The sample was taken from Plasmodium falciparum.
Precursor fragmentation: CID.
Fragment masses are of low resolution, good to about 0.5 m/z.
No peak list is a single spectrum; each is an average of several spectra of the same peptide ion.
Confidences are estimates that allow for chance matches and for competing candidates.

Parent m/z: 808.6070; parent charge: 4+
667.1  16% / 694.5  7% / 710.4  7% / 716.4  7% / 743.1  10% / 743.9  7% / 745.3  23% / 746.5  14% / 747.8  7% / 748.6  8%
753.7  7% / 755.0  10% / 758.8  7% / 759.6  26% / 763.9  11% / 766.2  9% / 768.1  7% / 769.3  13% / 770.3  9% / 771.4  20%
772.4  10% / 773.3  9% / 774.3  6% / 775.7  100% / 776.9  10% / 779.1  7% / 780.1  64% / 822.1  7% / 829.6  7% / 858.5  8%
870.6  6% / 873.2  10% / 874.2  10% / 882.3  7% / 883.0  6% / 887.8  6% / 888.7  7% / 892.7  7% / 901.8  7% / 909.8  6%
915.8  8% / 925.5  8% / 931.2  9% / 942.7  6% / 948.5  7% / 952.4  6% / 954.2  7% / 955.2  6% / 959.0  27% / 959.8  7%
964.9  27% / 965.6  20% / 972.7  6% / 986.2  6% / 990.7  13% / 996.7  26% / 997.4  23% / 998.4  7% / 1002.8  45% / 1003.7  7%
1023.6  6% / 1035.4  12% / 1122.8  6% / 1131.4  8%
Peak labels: y(6) = 745.3, y(26)(3+) = 1035.4, b(7) = 858.5, y(6) iso1 = 746.5
ID: KLTEQEENGT(+79.97)KESSEETKDDKPEENEK
Est. probability: 0.30
Next best: KLTEQEENGTKESS(+79.97)EETKDDKPEENEK [0.25]; KLTEQEENGTKES(+79.97)SEETKDDKPEENEK [0.20]; KLTEQEENGTKESSEET(+79.97)KDDKPEENEK [0.10]
The peaks do not settle the modification site.